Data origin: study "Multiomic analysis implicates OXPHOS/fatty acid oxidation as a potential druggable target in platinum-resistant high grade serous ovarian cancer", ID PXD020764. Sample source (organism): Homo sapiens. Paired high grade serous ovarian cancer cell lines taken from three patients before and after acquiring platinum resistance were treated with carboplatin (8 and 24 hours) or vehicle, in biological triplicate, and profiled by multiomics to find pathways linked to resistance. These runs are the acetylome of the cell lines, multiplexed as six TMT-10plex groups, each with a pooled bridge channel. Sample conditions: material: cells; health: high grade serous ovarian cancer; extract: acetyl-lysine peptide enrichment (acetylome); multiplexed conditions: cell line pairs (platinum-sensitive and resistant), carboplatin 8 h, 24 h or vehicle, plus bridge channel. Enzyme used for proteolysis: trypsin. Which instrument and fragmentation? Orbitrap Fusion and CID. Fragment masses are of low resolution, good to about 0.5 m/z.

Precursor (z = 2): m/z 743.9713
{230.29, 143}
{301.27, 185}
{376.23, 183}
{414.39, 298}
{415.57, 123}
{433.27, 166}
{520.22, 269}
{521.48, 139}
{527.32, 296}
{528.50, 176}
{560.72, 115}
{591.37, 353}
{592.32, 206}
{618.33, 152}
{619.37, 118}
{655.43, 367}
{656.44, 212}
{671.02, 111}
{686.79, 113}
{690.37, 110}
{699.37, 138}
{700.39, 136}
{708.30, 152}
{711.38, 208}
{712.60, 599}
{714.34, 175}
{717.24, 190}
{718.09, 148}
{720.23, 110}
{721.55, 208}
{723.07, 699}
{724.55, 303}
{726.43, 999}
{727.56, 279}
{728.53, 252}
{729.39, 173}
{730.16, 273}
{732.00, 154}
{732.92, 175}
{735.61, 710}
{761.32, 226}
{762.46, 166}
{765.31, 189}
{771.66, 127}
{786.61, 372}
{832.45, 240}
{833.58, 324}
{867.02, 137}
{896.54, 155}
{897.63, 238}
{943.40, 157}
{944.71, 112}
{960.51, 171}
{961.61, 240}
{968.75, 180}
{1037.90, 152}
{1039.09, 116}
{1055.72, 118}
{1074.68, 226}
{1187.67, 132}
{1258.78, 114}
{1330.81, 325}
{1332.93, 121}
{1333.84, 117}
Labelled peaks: 301.27 b1, 376.23 y1, 414.39 b2, 433.27 y2, 520.22 y3, 527.32 b3, 591.37 y4, 655.43 b4, 726.43 b5, 727.56 b5 isotope, 761.32 y5, 832.45 y6, 896.54 b6, 960.51 y7
Possible sequences:
* [TMT6plex]-ALLQAK[Acetyl]ASGK[TMT6plex] [confident, 99%]
Modified residues: a TMT 6/10/11-plex tag on the N-terminus, acetylation on K6 and a TMT 6/10/11-plex tag on K10; Backbone bonds with an ion: 9 of 9; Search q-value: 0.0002; Precursor neutral mass: 1485.928 Da; Stretches of unproven order: none